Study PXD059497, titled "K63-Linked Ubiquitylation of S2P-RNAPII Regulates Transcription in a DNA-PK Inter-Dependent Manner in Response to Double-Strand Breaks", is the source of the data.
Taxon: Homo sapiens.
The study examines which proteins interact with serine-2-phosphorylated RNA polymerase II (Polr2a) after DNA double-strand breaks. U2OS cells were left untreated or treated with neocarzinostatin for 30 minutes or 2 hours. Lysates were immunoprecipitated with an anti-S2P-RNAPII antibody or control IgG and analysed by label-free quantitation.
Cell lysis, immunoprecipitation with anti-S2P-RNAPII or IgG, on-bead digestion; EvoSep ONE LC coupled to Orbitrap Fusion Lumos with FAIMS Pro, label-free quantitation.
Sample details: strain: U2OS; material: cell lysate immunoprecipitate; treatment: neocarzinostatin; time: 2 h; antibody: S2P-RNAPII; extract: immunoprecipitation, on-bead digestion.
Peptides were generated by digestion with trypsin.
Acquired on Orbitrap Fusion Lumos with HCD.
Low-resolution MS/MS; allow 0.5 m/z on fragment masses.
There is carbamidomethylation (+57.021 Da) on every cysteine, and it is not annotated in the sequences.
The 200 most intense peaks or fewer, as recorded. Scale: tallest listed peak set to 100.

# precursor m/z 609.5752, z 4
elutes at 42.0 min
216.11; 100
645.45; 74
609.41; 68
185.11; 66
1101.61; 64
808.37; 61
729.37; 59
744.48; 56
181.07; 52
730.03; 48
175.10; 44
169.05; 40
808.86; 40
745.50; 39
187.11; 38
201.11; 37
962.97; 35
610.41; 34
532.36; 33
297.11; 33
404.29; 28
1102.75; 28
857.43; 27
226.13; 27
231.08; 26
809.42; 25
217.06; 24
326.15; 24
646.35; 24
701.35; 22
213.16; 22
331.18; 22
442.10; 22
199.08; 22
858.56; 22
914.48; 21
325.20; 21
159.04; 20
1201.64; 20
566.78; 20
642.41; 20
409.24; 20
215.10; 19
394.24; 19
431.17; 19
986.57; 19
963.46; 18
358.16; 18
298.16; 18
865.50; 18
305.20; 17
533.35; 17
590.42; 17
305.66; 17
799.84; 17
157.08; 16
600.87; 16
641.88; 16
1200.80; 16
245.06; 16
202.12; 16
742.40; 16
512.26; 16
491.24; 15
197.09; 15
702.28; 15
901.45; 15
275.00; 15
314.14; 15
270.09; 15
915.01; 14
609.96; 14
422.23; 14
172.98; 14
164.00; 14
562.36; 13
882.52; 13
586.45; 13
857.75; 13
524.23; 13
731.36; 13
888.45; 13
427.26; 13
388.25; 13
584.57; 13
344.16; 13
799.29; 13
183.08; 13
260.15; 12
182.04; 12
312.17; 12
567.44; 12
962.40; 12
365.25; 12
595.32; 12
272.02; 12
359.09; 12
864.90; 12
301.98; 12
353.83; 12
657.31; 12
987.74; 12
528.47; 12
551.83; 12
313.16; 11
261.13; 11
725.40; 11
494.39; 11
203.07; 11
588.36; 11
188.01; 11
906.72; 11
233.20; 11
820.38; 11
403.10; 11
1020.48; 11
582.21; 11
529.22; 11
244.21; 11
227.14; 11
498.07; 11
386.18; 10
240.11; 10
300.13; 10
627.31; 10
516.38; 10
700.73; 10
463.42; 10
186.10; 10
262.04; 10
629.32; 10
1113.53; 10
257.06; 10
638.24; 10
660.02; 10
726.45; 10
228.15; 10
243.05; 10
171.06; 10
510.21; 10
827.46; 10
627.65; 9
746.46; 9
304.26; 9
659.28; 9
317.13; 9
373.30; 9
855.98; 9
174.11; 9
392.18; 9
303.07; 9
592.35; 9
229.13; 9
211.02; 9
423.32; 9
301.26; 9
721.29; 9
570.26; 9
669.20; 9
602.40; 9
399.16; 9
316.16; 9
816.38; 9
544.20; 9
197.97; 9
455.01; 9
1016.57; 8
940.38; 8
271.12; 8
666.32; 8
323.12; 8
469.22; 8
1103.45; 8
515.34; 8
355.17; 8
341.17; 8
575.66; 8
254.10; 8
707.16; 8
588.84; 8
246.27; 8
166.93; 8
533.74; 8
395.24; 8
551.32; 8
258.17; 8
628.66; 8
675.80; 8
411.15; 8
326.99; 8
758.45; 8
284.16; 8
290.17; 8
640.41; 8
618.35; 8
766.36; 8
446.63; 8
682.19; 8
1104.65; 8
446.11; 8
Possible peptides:
1) SQPKAPPVDDAEVDELVLQTKR, probability 0.99
Precursor mass error: +0.5 ppm
Matched intensity: 18%
Bond coverage: 12 of 21
Taxon: Homo sapiens
Measured neutral mass: 2434.272 Da
Order not shown by the fragments: S1-Q2, P3-A5, V8-D9, D10-E12, E15-L16, T20-K21
Labelled peaks: 175.10 is y1, 216.11 is b2, 404.29 is y3, 512.26 is b5, 532.36 is y4, 551.32 is y9++, 618.35 is b12++, 645.45 is y5, 646.35 is y5 isotope, 725.40 is b14++, 744.48 is y6, 758.45 is y13++, 865.50 is y15++, 962.97 is y17++, 986.57 is y8, 987.74 is y8 isotope, 1016.57 is b19++, 1101.61 is y9, 1102.75 is y9 isotope, 1200.80 is y10